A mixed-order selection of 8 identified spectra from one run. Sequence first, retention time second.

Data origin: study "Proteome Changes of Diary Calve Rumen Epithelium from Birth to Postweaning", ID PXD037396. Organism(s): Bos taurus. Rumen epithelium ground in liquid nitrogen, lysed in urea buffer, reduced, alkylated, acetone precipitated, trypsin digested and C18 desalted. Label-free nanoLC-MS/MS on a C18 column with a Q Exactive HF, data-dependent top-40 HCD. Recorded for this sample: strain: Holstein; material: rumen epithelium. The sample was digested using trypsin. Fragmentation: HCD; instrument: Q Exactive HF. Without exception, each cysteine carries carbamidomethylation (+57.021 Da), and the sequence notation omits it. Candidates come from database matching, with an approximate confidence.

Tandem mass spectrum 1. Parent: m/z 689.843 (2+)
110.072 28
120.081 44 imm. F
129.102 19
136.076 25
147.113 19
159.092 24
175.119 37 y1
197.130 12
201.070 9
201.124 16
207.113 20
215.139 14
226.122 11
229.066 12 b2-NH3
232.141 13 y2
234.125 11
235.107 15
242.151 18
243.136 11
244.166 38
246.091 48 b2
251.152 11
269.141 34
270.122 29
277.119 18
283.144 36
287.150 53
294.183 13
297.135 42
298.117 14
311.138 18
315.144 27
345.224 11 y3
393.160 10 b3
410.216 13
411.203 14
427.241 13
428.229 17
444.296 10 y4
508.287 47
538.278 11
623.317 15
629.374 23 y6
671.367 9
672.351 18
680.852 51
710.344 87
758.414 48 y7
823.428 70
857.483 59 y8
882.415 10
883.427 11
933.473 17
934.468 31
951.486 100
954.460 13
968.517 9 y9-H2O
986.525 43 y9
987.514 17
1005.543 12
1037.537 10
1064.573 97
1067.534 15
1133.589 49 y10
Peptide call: MNFEVENAVLGR
Confidence: confident, 99%
Elution time: 45.0 minutes

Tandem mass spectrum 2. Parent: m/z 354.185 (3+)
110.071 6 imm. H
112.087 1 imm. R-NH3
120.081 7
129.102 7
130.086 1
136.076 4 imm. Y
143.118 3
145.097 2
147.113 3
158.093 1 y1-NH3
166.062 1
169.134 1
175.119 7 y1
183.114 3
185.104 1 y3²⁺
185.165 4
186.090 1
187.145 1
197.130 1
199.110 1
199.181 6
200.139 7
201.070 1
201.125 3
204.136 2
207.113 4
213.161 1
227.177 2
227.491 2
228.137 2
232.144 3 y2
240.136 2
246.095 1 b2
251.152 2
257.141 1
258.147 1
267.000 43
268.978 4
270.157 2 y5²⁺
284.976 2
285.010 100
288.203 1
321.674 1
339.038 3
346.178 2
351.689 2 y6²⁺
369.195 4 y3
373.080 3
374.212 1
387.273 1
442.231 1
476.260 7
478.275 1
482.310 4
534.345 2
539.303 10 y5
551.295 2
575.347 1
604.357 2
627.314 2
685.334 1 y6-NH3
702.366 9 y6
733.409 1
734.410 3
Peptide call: MNLYGLHGR
Confidence: confident, 98%
Elution time: 23.8 minutes

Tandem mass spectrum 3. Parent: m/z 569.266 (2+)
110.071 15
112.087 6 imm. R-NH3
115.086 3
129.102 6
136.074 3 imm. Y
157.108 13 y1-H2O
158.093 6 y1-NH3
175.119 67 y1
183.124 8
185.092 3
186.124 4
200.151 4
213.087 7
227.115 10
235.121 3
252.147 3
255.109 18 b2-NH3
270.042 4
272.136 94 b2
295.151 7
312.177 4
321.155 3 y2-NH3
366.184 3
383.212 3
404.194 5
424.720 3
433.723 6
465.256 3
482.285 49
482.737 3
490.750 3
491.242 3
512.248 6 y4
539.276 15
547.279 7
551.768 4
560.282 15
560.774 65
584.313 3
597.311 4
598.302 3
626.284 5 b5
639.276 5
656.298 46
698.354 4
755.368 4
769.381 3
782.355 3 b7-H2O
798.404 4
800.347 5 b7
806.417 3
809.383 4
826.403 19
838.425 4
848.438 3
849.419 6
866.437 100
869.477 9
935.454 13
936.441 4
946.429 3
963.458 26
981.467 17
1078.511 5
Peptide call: RDPQESSYR
Confidence: confident, 98%
Elution time: 7.9 minutes

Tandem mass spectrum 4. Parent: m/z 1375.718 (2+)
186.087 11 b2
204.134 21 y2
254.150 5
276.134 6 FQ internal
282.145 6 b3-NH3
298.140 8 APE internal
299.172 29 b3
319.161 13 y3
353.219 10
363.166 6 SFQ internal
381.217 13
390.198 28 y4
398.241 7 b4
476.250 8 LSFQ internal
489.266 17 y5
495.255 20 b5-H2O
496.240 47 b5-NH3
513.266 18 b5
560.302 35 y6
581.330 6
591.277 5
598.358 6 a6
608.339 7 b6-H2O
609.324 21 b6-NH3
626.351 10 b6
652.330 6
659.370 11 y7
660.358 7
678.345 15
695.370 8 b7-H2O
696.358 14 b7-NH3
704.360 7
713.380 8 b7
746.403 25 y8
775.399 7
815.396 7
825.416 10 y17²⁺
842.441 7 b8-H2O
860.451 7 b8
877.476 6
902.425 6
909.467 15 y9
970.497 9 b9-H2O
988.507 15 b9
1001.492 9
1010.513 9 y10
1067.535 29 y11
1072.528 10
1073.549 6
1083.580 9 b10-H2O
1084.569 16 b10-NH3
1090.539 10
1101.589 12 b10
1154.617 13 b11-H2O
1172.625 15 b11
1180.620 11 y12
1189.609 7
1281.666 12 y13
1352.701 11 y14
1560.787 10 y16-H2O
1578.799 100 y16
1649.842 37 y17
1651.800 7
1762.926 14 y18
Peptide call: QGIVDLSFQLAPEATLGTYSVAVADGK
Confidence: confident, 99%
Elution time: 54.4 minutes

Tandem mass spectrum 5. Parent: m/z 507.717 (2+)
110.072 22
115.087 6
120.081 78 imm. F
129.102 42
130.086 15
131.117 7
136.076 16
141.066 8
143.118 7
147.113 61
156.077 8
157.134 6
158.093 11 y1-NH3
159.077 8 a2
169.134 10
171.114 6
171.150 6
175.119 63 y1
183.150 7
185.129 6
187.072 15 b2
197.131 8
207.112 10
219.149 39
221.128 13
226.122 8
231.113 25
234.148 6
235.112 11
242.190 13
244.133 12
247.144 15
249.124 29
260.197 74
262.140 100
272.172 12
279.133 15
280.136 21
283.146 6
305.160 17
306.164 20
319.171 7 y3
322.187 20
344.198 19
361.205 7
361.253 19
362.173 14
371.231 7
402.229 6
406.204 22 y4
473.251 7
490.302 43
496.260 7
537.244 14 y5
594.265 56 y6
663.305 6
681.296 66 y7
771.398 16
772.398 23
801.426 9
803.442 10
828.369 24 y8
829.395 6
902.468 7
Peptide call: ADFSGMSSGR
Confidence: confident, 99%
Elution time: 16.4 minutes

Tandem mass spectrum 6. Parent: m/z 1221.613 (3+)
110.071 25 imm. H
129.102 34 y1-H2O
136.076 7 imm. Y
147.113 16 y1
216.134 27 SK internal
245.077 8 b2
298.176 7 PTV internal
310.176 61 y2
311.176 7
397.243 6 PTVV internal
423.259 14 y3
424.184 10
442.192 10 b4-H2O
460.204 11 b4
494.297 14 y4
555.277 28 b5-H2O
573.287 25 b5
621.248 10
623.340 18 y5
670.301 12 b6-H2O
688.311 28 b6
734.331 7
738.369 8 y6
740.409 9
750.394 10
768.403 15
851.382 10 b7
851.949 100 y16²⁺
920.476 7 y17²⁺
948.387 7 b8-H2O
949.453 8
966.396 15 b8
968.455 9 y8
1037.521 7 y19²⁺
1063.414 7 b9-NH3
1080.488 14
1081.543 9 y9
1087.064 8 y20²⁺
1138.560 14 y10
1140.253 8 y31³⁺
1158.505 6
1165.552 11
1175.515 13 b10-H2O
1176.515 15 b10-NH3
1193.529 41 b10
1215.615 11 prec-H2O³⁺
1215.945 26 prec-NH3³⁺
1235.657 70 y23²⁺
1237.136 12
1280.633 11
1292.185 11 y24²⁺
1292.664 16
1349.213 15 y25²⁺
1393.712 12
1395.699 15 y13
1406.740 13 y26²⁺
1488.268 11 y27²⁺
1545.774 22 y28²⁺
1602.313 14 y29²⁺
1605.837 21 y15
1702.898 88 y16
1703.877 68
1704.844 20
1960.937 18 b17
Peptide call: EDSKLDYDNIPTVVFSHPPIGTVGLTEDEAIYK
Confidence: confident, 99%
Elution time: 53.4 minutes

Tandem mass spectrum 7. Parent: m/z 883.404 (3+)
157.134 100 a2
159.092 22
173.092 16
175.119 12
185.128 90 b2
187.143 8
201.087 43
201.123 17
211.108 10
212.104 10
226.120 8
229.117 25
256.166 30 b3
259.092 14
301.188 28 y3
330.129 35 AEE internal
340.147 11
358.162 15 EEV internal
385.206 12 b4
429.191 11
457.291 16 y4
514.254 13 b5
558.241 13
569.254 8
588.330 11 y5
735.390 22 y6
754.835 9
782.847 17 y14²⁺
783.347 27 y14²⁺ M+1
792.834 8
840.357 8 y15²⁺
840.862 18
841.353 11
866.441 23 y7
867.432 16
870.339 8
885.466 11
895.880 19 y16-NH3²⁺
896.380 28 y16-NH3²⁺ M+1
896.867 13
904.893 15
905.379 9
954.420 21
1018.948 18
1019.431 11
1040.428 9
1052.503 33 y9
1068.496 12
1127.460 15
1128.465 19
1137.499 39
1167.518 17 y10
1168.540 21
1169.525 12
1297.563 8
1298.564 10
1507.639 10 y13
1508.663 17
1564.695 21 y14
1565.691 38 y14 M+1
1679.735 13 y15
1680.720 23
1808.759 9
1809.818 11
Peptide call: ALAEEVEVQDGPNEDGEMFMRPGK
Confidence: confident, 99%
Elution time: 39.8 minutes

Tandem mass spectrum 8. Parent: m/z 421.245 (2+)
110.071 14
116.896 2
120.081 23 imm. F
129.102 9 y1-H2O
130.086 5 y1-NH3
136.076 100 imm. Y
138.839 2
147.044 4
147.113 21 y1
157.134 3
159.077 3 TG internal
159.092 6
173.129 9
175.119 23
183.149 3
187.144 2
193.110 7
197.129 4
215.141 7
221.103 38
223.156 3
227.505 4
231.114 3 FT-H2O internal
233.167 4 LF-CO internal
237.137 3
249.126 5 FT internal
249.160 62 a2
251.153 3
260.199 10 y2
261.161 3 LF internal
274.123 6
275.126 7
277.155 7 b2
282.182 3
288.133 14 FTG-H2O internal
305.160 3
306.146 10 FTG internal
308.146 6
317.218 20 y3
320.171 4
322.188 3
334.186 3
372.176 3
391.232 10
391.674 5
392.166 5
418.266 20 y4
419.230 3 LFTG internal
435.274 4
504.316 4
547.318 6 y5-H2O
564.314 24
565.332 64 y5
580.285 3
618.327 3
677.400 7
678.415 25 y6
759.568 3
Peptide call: YLFTGLK
Confidence: confident, 99%
Elution time: 37.5 minutes